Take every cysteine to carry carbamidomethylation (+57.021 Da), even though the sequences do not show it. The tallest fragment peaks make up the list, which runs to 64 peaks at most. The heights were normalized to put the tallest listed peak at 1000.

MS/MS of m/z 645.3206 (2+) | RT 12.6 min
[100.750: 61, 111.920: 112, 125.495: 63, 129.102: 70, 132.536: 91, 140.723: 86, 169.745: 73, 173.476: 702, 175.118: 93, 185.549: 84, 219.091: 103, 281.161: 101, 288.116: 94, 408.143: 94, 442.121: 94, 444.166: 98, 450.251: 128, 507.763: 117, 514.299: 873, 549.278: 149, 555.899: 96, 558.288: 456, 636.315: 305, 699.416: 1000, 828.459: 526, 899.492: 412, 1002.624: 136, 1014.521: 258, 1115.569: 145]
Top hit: SSTDAEGKPLER (prob. 99%)
Modified residues: none; Molecular formula: C52H88N16O22; Precursor mass error: +0.6 ppm; Matched intensity: 67%; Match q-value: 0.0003; Protein: Elongation factor 2 (eft2b, B6JXX7); Position in protein: 260-271; Taxon: Schizosaccharomyces japonicus; Neutral mass: 1288.627 Da; Order not shown by the fragments: G7-K8, P9-E11
Fragment matches:
mz,ion
699.416,y6
514.299,y4
828.459,y7
558.288,y10 2+
899.492,y8
636.315,parent-H2O 2+
1014.521,y9
549.278,y10-H2O 2+
1115.569,y10
450.251,y8 2+
507.763,y9 2+
175.118,y1

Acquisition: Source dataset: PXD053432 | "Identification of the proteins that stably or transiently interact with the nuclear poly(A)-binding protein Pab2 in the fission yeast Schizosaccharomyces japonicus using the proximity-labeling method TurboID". Sampled organism(s): Schizosaccharomyces japonicus. The study asks which proteins stably or transiently associate with the nuclear poly(A)-binding protein Pab2 in fission yeast Schizosaccharomyces japonicus, as part of work on Pab2's role in centromeric heterochromatin. Biotinylated proteins from a strain expressing Pab2-TurboID were compared with those from the untagged parental strain. The sample: material: vegetative cells; genotype: Pab2-TurboID fusion; treatment: bait: Pab2-TurboID proximity labeling; extract: streptavidin enrichment of biotinylated proteins. The enzyme used for digestion was trypsin. Setup: Orbitrap Fusion, HCD.